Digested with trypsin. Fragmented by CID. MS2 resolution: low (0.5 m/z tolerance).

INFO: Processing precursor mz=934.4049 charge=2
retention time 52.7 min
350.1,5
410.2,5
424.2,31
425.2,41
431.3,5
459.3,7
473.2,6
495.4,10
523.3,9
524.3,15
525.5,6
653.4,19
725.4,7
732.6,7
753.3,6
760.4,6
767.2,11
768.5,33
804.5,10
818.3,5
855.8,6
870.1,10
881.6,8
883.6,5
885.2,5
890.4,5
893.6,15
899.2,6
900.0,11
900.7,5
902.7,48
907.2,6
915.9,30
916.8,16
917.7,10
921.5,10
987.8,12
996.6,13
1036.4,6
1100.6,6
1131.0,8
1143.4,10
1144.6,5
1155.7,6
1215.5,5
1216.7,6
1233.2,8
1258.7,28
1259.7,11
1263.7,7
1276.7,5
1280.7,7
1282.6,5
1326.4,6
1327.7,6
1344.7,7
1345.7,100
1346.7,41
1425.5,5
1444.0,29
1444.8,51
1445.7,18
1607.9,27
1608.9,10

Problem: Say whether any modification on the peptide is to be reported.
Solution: Yes, record oxidation on M1 and oxidation on M7.

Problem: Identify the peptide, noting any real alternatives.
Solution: M(ox)IYVSDM(ox)DIDEVSYR
Assignment confidence: very high, 99%

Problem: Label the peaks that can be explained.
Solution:
y11: 1345.7
y12: 1444.8
y3: 425.2
y11 13C: 1346.7
y6: 768.5
b3: 424.2
y10: 1258.7
y13: 1607.9
y5: 653.4
y12 13C: 1445.7
y4: 524.3
y8: 996.6
y10 13C: 1259.7
y13^2: 804.5
y13 13C: 1608.9
y9: 1143.4
a4: 495.4
b4: 523.3
y7: 881.6
b6: 725.4
b11: 1344.7
y11-H2O: 1327.7
b9: 1100.6
b10: 1215.5

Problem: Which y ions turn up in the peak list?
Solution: y3, y4, y5, y6, y7, y8, y9, y10, y11, y12 and y13.

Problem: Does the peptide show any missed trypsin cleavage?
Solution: There are none.